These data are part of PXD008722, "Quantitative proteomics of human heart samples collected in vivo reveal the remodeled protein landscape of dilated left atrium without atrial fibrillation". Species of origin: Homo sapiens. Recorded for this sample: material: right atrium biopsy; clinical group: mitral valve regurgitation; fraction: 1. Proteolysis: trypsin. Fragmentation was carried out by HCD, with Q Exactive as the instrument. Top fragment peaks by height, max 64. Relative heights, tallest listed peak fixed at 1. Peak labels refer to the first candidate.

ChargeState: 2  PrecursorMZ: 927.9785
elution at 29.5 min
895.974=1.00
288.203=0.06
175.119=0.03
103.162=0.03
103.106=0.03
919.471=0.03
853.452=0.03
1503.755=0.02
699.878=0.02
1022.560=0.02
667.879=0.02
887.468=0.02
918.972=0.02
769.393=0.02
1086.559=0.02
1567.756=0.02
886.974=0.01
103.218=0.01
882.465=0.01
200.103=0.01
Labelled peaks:
m/z 175.119: y1
m/z 288.203: y2
m/z 1086.559: y9
m/z 699.878: y12^2
m/z 200.103: b2
m/z 769.393: b8
m/z 1567.756: b15
m/z 1022.560: y9-64
m/z 667.879: y12-64^2
m/z 1503.755: b15-64
m/z 895.974: parent-64^2
m/z 918.972: parent-18^2
m/z 919.471: parent-17^2
Match: AQAGEGVRPSPM(+15.99)QLELR (confidence 90%)
Molecular formula: C77H131N25O26S
Calculated monoisotopic mass: 1853.9418 Da
Backbone bonds with an ion: 5 of 16
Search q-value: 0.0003
Source protein: Pyridoxal kinase (PDXK, O00764)
Protein positions: 276-292
Taxon: Homo sapiens
Observed mass: 1853.942 Da